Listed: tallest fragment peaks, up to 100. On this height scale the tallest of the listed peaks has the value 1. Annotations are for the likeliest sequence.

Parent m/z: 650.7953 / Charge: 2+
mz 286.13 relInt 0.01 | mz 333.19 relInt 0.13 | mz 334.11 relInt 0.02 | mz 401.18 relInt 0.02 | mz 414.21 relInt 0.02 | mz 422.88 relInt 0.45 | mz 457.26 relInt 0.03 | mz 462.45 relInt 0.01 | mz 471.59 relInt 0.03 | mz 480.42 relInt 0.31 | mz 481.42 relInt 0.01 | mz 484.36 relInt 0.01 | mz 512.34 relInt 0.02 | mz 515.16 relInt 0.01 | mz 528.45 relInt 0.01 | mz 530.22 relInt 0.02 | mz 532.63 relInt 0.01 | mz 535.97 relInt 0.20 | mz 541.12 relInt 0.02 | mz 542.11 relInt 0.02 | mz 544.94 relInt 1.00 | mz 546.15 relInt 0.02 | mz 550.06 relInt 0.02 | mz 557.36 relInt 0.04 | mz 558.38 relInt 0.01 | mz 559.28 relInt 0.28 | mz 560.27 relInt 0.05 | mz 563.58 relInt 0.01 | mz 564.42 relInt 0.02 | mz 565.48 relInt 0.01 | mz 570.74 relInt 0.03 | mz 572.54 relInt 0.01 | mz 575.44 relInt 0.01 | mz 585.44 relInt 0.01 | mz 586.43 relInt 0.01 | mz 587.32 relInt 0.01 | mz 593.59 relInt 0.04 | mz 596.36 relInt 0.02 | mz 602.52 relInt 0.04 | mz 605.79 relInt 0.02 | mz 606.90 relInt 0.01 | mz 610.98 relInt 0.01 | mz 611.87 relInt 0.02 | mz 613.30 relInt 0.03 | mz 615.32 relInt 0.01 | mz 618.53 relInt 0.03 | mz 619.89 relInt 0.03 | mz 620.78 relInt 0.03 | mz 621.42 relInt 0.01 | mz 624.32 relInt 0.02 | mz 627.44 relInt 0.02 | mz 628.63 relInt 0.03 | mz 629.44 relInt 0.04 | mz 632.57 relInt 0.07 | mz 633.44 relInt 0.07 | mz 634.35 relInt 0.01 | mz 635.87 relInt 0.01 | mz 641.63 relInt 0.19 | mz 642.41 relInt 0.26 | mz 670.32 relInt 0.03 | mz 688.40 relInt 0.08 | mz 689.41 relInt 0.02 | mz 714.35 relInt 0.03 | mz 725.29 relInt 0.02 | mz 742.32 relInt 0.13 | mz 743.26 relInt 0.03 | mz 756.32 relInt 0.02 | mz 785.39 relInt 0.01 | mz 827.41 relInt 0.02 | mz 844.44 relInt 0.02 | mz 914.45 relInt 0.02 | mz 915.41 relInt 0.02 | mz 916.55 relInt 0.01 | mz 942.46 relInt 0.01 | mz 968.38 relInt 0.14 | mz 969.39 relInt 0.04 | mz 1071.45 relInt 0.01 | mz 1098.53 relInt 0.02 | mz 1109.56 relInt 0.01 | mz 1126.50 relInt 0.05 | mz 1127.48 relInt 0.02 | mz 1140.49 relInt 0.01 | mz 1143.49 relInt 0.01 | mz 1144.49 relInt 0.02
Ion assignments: {"333.19": "y3+", "422.88": "y7++", "457.26": "b4+", "480.42": "y8++", "535.97": "y9-H2O++", "544.94": "y9++", "559.28": "y5+", "560.27": "y5+ isotope", "602.52": "y10++", "613.30": "b5+", "641.63": "parent-H2O++", "670.32": "y6-H2O+", "688.40": "y6+", "689.41": "y6+ isotope", "714.35": "a6+", "742.32": "b6+", "743.26": "b6+ isotope", "968.38": "b8+", "969.39": "b8+ isotope", "1126.50": "b10+", "1127.48": "b10+ isotope"}
Possible sequences:
1. PDEDREPESAR (99%)
PTMs: none | Elemental formula: C51H81N17O23 | Error: +5.3 ppm | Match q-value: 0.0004 | Observed mass: 1299.576 Da | Specificity: one end was not made by the enzyme | Residues whose order the peaks leave open: P7-E8, S9-A10

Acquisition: Sample conditions: run type: standard; material: synthetic tryptic peptide pool. Precursors were fragmented using CID; instrument: Orbitrap Fusion ETD. Low-resolution MS/MS; allow 0.5 m/z on fragment masses. Origin: chemical peptide synthesis.